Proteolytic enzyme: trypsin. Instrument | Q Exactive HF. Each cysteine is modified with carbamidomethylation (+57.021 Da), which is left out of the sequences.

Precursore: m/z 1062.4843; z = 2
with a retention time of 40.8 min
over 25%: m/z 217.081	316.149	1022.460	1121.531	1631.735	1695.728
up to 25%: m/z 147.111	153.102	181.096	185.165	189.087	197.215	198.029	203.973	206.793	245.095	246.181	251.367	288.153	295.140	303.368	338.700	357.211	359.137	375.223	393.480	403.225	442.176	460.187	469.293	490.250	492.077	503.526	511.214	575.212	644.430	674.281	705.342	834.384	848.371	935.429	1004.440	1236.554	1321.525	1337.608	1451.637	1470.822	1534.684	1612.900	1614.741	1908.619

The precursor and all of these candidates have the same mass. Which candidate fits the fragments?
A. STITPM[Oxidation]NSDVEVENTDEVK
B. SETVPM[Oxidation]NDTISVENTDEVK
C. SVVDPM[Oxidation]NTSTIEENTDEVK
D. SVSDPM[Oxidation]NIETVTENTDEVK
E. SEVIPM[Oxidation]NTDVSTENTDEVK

E: SEVIPM[Oxidation]NTDVSTENTDEVK. Matched b and y ions per candidate: 9 for A, 7 for B, 6 for C, 7 for D and 16 for E.

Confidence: firm
Explained peaks:
- y1, 147.111
- a2, 189.087
- b2, 217.081
- internal-PM[Oxidation], 245.095
- y2, 246.181
- a3, 288.153
- b3, 316.149
- y3-H2O, 357.211
- internal-PM[Oxidation]N, 359.137
- y3, 375.223
- internal-PM[Oxidation]NT, 460.187
- y4, 490.250
- internal-PM[Oxidation]NTD, 575.212
- internal-PM[Oxidation]NTDV, 674.281
- y6, 705.342
- y7, 834.384
- y15^2+, 848.371
- y8, 935.429
- y9, 1022.460
- y10, 1121.531
- y11, 1236.554
- y12, 1337.608
- y13, 1451.637
- y14-CH4SO, 1534.684
- y15-CH4SO, 1631.735
- y15, 1695.728